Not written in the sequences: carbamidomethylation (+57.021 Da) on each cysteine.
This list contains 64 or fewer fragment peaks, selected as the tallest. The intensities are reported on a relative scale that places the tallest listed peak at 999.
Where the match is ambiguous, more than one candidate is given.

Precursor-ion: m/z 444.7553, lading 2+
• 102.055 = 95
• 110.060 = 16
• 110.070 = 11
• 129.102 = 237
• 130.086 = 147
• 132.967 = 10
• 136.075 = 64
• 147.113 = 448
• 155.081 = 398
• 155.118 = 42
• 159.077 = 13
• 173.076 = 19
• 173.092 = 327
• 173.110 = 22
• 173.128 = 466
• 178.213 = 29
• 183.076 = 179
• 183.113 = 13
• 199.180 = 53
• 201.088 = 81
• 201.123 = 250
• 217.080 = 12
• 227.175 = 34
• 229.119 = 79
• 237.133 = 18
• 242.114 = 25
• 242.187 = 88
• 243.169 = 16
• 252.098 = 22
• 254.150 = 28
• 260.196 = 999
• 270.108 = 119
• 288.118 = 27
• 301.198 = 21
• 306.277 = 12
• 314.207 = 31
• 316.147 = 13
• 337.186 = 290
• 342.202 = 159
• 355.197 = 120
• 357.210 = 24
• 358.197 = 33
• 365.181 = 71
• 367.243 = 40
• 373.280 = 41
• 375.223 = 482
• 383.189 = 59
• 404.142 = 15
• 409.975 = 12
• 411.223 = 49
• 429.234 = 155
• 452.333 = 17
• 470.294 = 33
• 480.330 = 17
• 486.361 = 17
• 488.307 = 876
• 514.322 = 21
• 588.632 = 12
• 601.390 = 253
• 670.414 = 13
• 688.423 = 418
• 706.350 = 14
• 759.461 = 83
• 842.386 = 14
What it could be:
* EASLLDLK [low]
* EASLLDIK [low]
Mass alone cannot separate the I and L versions.
Observed mass: 887.496 Da
Marked peaks for the first candidate: a1 (102.06), y1-H2O (129.10), y1-NH3 (130.09), y1 (147.11), internal-AS (159.08), a2 (173.09), internal-SL-CO (173.13), b2-H2O (183.08), internal-SL-H2O (183.11), internal-LL-CO (199.18), b2 (201.09), internal-SL (201.12), internal-LL (227.18), internal-LD (229.12), y2-H2O (242.19), y2-NH3 (243.17), y2 (260.20), b3-H2O (270.11), b3 (288.12), y5++ (301.20), internal-SLL (314.21), internal-LLD (342.20), y3-H2O (357.21), y3-NH3 (358.20), y3 (375.22), b4-H2O (383.19), internal-SLLD (429.23), y4-H2O (470.29), y4 (488.31), y5 (601.39), y6-H2O (670.41), y6 (688.42), y7 (759.46)

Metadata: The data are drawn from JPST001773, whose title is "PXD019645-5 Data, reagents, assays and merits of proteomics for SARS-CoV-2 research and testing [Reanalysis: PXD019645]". Proteolysis was carried out with trypsin. Data acquired on Orbitrap Fusion Lumos.